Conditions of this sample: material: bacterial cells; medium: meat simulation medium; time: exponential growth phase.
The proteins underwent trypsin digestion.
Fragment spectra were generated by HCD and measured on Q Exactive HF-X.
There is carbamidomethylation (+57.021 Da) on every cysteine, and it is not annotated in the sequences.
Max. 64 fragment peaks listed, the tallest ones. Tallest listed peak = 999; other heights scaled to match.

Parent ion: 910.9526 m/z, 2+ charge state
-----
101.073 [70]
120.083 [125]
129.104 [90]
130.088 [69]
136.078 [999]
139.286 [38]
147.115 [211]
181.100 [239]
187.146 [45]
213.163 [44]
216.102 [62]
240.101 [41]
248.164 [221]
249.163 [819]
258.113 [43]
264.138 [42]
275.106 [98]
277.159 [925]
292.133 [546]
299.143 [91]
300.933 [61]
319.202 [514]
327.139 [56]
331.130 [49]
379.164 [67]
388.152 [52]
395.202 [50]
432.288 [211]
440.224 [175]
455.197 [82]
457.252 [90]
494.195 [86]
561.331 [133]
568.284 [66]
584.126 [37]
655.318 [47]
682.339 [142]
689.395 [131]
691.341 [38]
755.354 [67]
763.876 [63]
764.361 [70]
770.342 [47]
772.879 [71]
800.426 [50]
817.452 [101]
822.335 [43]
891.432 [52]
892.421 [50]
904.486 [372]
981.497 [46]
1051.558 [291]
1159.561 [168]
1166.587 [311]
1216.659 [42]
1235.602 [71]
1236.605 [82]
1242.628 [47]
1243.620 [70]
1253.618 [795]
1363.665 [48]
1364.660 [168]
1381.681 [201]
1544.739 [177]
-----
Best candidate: LYYQSDFSQQEIATK
Conf.: confident, 99%
Mods: none; Elemental formula: C82H121N19O28; Theoretical neutral mass: 1819.8628 Da; Mass error: +15.3 ppm; Share of listed intensity explained: 87%
Fragment assignments: 136.078 imm(Y), 277.159 b(2), 249.163 a(2), 1253.618 y(11), 292.133 internal YQ, 319.202 y(3), 904.486 y(8), 1166.587 y(10), 1051.558 y(9), 248.164 y(2), 147.115 y(1), 432.288 y(4), 1381.681 y(12), 1544.739 y(13), 440.224 b(3), 1364.660 y(12)-NH3, 682.339 y(12)-H2O^2, 561.331 y(5), 689.395 y(6), 120.083 imm(F), 817.452 y(7), 299.143 internal YY-CO, 129.104 y(1)-H2O, 494.195 internal YQSD, 455.197 internal YYQ, 1236.605 y(11)-H2O 13C, 772.879 y(13)^2, 1235.602 y(11)-H2O, 101.073 imm(Q), 764.361 y(13)-NH3^2, 130.088 y(1)-NH3, 379.164 internal YQS, 568.284 b(4), 763.876 y(13)-H2O^2, 216.102 internal QS, 327.139 internal YY, 800.426 y(7)-NH3, 331.130 internal QSD, 1363.665 y(12)-H2O, 655.318 b(5), 770.342 b(6), 258.113 internal QE, 264.138 internal YQ-CO, 240.101 internal QE-H2O, 691.341 y(12)^2